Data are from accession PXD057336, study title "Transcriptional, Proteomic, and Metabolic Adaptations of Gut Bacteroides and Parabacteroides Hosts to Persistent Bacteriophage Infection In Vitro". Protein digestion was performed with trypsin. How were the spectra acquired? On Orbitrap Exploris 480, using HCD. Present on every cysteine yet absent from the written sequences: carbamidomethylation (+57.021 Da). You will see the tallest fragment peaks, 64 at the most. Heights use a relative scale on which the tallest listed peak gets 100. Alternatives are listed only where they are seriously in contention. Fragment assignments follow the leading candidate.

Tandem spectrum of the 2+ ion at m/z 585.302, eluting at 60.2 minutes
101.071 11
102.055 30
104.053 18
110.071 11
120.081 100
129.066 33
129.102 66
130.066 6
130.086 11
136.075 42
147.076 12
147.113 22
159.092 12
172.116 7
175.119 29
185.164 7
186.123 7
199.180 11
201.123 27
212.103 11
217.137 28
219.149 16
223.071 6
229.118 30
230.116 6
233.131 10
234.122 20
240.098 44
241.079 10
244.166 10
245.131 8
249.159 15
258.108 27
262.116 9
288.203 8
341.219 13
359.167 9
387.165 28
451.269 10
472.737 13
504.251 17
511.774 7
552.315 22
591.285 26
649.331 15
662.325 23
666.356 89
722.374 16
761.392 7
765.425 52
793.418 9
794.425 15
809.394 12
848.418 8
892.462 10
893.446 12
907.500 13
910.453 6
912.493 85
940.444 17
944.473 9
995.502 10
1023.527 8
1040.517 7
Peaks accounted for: 175.119: y1 +R, 288.203: y2 +I, 451.269: y3 +Y, 552.315: y4 +T, 666.356: y5 +N, 765.425: y6 +V, 912.493: y7 +F, 258.108: b2 +EQ, 649.331: y5-NH3, 1023.527: y8-NH3, 511.774: y8-H2O^2+, 240.098: b2-H2O, 241.079: b2-NH3, 387.165: b3-H2O, 102.055: a1, 230.116: a2, 101.071: immonium Q, 120.081: immonium F, 136.075: immonium Y
Top candidate: EQFVNTYIR
Certainty: very high
Formula: C53H80N14O16 | Theoretical neutral mass: 1168.5877 Da | Explained intensity: 48% | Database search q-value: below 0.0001 | Measured neutral mass: 1168.589 Da
Looks chimeric with: MLAGKPYFSVASGGGTGR [z=3] - 245.131: b2, 504.251: y6, 591.285: y7, 662.325: y8, 761.392: y9, 848.418: y10, 995.502: b9